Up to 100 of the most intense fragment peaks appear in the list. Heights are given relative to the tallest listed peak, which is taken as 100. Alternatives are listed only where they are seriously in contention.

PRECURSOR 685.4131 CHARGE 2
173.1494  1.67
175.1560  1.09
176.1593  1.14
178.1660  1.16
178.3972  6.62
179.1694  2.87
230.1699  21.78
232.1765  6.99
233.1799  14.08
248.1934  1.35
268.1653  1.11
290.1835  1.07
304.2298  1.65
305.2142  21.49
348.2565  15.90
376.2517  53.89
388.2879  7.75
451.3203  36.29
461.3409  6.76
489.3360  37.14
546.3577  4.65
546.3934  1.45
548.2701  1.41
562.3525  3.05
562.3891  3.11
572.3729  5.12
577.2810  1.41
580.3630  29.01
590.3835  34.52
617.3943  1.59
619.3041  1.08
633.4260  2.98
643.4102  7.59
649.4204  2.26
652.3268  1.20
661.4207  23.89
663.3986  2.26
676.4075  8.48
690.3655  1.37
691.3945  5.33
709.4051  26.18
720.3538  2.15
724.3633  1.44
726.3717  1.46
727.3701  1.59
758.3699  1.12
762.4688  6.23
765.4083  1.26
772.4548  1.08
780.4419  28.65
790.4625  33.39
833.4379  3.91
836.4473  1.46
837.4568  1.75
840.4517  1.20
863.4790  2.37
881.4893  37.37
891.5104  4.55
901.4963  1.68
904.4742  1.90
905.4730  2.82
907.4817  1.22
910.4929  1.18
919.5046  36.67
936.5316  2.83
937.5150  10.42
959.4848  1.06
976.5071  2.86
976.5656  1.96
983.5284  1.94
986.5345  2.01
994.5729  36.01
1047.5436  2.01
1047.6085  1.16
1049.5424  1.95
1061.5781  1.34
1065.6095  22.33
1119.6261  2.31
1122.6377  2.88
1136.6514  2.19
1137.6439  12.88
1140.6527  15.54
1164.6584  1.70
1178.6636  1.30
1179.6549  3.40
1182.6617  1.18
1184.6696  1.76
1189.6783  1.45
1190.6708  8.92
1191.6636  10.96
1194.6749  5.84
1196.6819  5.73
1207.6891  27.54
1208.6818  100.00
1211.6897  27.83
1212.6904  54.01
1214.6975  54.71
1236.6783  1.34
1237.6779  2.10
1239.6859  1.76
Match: (tmtpro)-ALTAEEK(tmtpro), probability 0.99
Chemical formula: C48[13C]14H106N10[15N]4O19; Calculated monoisotopic mass: 1368.8110 Da; Error: +0.5 ppm; Backbone bonds with an ion: 6 of 6; Source protein: Non-histone chromosomal protein 6B (NHP6B, P11633); Organism: Saccharomyces cerevisiae; Precursor neutral mass: 1368.812 Da
Fragment ions: 305.2142 -> intact tag; 348.2565 -> a1; 376.2517 -> b1; 451.3203 -> y1; 461.3409 -> a2; 489.3360 -> b2; 562.3525 -> y2-H2O; 562.3891 -> a3; 572.3729 -> b3-H2O; 580.3630 -> y2; 590.3835 -> b3; 633.4260 -> a4; 643.4102 -> b4-H2O; 661.4207 -> b4; 676.4075 -> prec-H2O²⁺; 691.3945 -> y3-H2O; 709.4051 -> y3; 762.4688 -> a5; 772.4548 -> b5-H2O; 780.4419 -> y4; 790.4625 -> b5; 863.4790 -> y5-H2O; 881.4893 -> y5; 891.5104 -> a6; 901.4963 -> b6-H2O; 919.5046 -> b6; 976.5656 -> y6-H2O; 994.5729 -> y6

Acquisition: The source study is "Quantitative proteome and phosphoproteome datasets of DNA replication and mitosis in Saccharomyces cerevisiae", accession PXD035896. In terms of species, the sample is from Saccharomyces cerevisiae. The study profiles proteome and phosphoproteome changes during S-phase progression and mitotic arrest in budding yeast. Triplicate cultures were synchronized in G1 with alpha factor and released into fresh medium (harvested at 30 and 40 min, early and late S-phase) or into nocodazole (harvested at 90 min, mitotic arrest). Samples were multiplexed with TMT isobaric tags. Sample conditions: strain: W303; material: cells; genotype: wild type; medium: YEPD (yeast extract, peptone, glucose); method: TMT isobaric labelling. The digesting enzyme was trypsin. Fragmentation: HCD.